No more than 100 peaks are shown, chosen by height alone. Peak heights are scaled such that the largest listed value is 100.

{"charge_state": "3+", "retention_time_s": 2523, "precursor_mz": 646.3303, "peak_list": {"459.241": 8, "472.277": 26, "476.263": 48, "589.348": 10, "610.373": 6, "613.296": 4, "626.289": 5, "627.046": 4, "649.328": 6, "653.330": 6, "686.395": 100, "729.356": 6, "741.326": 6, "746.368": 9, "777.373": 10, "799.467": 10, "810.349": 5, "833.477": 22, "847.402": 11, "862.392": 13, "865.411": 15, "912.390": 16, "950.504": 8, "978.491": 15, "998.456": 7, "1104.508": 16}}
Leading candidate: NFNKWGDIEFPLPFGR [90%]
Chemical formula: C93H129N23O23 | Theoretical neutral mass: 1935.9632 Da | Bonds covered: 5 of 15 | Observed mass: 1935.969 Da | Order not shown by the fragments: N1-D7, I8-E9, P13-R16
Fragment assignments: 476.26 = y4, 589.35 = y5, 686.40 = y6, 833.48 = y7, 862.39 = b7, 1104.51 = b9, 626.29 = b10++, 459.24 = y4-NH3, 729.36 = b6-H2O

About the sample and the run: Source organism: Arabidopsis thaliana. Sample details: material: rosette leaf, StrepTactin affinity eluate. The peptides come from proteins digested with trypsin. These spectra were measured on Q Exactive.